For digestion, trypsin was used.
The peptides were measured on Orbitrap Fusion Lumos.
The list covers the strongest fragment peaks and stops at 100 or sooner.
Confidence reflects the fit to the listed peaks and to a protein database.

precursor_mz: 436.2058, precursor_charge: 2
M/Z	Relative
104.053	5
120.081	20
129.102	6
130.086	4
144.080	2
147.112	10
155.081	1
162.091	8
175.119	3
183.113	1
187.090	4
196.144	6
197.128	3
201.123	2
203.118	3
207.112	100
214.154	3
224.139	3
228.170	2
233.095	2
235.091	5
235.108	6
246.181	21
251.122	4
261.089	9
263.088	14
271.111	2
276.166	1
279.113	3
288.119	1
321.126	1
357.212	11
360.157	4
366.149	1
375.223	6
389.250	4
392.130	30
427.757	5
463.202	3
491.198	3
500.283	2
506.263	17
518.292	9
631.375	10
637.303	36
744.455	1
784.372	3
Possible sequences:
1. SFMMEVK (near certain)
Mods: none | Calculated mass: 870.3979 Da | Precursor error: -1.0 ppm | Matched intensity: 79% | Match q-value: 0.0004 | Measured neutral mass: 870.397 Da
Explained peaks:
imm. M	104.053
imm. F	120.081
y1-H2O	129.102
y1-NH3	130.086
y1	147.112
a2	207.112
y2-H2O	228.170
internal ME-CO	233.095
internal MM-CO	235.091
b2	235.108
y2	246.181
internal ME	261.089
internal MM	263.088
y3-H2O	357.212
internal MEV	360.157
b3	366.149
y3	375.223
internal MME	392.130
internal MMEV	491.198
y4	506.263
y5	637.303
y6	784.372